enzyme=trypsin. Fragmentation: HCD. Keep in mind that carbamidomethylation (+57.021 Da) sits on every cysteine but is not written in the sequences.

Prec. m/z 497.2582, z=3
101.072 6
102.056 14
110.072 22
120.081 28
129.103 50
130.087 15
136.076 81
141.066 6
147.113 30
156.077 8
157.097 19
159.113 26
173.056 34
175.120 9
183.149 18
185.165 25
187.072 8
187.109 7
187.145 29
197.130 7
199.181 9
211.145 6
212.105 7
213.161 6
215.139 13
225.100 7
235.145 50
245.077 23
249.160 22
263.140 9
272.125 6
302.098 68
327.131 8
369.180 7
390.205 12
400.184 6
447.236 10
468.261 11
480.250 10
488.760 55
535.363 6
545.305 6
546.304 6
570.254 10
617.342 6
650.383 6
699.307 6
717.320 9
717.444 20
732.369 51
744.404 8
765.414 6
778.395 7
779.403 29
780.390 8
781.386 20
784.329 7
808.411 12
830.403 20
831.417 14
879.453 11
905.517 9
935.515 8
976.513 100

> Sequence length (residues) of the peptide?
Its length is 13 residues.

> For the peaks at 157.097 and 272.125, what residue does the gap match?
gap=115.028; residue=aspartate (D); residue mass=115.027

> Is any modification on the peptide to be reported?
Modifications to report: none.

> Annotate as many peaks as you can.
147.113 (y1) | 535.363 (y4) | 650.383 (y5) | 765.414 (y6) | 879.453 (y7) | 976.513 (y8) | 488.760 (y8++) | 545.305 (y9++) | 157.097 (b2) | 272.125 (b3) | 130.087 (y1-NH3) | 480.250 (y8-NH3++) | 129.103 (a2) | 302.098 (int(GDE)) | 327.131 (int(PND)) | 570.254 (int(PNDDK)) | 717.320 (int(PNDDKF)) | 102.056 (E immonium) | 120.081 (F immonium)

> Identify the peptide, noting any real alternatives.
VGDEIPNDDKFIK, probability 99%

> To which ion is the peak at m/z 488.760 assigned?
mz=488.760; ion=y8++; description=the last 8 residues (PNDDKFIK), charge 2+